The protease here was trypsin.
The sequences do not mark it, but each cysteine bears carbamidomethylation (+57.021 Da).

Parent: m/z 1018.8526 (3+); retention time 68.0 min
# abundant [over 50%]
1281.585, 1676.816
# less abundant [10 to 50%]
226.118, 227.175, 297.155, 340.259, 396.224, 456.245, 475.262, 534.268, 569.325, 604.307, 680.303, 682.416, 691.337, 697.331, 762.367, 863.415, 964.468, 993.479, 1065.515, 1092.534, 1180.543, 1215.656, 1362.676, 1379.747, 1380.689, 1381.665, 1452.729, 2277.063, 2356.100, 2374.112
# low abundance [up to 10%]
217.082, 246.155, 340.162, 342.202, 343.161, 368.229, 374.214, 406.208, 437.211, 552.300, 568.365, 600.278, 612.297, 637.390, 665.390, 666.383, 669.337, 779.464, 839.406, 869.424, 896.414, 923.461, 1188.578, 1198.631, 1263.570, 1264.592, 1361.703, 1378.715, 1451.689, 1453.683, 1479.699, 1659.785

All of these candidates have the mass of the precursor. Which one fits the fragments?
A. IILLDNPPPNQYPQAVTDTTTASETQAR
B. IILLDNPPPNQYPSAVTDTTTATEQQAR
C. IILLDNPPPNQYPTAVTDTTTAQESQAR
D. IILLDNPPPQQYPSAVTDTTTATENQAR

A, sequence IILLDNPPPNQYPQAVTDTTTASETQAR. Series b and y, matched ions: 20 for A, 10 for B, 11 for C and 8 for D.

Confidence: 0.99
Explained peaks: 246.155 -> y2; 374.214 -> y3; 475.262 -> y4; 604.307 -> y5; 691.337 -> y6; 762.367 -> y7; 863.415 -> y8; 964.468 -> y9; 1065.515 -> y10; 1180.543 -> y11; 1281.585 -> y12; 1451.689 -> y14; 1676.816 -> y16; 227.175 -> b2; 340.259 -> b3; 568.365 -> b5; 682.416 -> b6; 779.464 -> b7; 1215.656 -> b11; 1378.715 -> b12; 1263.570 -> y12-18; 1659.785 -> y16-17; 2356.100 -> y22-17; 665.390 -> b6-17; 1198.631 -> b11-17; 1361.703 -> b12-17; 217.082 -> int TD; 226.118 -> int PQ; 297.155 -> int PQA; 340.162 -> int PNQ; 342.202 -> int LLD; 343.161 -> int LDN; 396.224 -> int PQAV; 406.208 -> int NPPP; 437.211 -> int PPNQ; 456.245 -> int LLDN; 534.268 -> int PPPNQ; 600.278 -> int PPNQY; 612.297 -> int PQAVTD; 697.331 -> int PPPNQY